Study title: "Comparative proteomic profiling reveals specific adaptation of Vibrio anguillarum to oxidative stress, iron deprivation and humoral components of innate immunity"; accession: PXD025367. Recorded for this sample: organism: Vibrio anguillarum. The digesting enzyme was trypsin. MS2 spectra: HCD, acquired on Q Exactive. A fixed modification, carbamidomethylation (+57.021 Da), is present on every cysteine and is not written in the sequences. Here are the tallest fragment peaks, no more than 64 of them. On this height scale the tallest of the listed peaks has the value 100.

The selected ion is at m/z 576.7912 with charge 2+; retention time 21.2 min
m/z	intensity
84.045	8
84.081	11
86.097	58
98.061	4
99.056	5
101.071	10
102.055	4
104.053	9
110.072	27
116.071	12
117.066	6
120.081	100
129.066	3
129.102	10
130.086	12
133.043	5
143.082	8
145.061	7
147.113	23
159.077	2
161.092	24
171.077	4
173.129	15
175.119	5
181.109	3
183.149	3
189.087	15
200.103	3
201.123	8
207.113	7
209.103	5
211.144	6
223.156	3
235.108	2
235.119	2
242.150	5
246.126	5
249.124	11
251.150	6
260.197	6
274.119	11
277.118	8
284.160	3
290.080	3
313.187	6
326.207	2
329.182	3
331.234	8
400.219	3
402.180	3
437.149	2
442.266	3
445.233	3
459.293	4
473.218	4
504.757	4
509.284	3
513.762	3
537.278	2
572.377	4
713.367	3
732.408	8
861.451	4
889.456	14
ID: GSFECIQAIK
Conf.: high
Modified residues: only the fixed ones
Theoretical neutral mass: 1151.5645 Da
Matched intensity: 62%
Measured neutral mass: 1151.568 Da
Fragment assignments:
84.045	8	immonium E-H2O
84.081	11	immonium K-NH3
86.097	58	immonium L/I
98.061	4	?
99.056	5	?
101.071	10	immonium Q
102.055	4	immonium E
104.053	9	?
110.072	27	?
116.071	12	?
117.066	6	a2
120.081	100	immonium F
129.066	3	?
129.102	10	y1-H2O
130.086	12	y1-NH3
133.043	5	immonium C(cam)
143.082	8	?
145.061	7	b2
147.113	23	y1
159.077	2	?
161.092	24	?
171.077	4	?
173.129	15	?
175.119	5	?
181.109	3	?
183.149	3	?
189.087	15	?
200.103	3	QA internal
201.123	8	?
207.113	7	SF-CO internal
209.103	5	?
211.144	6	?
223.156	3	?
235.108	2	SF internal
235.119	2	?
242.150	5	IQ internal
246.126	5	?
249.124	11	FE-CO internal
251.150	6	?
260.197	6	y2
274.119	11	b3-H2O
277.118	8	FE internal
284.160	3	?
290.080	3	EC internal
313.187	6	IQA internal
326.207	2	?
329.182	3	?
331.234	8	y3
400.219	3	?
402.180	3	CIQ internal
437.149	2	FEC internal
442.266	3	y4-NH3
445.233	3	?
459.293	4	y4
473.218	4	CIQA internal
504.757	4	?
509.284	3	?
513.762	3	?
537.278	2	?
572.377	4	y5
713.367	3	?
732.408	8	y6
861.451	4	y7
889.456	14	?